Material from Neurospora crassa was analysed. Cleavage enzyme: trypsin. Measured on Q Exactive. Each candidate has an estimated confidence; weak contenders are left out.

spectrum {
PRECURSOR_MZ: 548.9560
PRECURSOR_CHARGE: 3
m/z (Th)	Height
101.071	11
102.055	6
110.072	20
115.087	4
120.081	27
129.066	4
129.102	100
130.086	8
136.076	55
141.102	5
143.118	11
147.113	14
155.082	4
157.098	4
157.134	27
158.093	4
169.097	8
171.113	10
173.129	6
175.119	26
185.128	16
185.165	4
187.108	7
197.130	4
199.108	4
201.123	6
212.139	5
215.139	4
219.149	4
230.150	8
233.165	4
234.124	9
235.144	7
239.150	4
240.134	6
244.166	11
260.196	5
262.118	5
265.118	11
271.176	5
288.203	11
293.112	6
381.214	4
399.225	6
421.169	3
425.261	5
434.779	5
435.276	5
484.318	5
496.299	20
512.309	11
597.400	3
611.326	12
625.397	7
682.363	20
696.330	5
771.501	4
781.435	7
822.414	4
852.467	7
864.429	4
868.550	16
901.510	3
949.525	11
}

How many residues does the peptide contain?
14 residues.

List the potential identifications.
YEQKFPAVADAHIR, probability 0.99

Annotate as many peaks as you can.
136.076 [immonium Y], 120.081 [immonium F], 175.119 [y1], 110.072 [immonium H], 496.299 [y4], 682.363 [y6], 611.326 [y5], 288.203 [y2], 949.525 [y9], 265.118 [a2], 101.071 [immonium Q], 852.467 [y8], 781.435 [y7], 293.112 [b2], 102.055 [immonium E], 425.261 [y3], 271.176 [y2-17], 696.330 [b5], 158.093 [y1-17], 864.429 [b7], 421.169 [b3]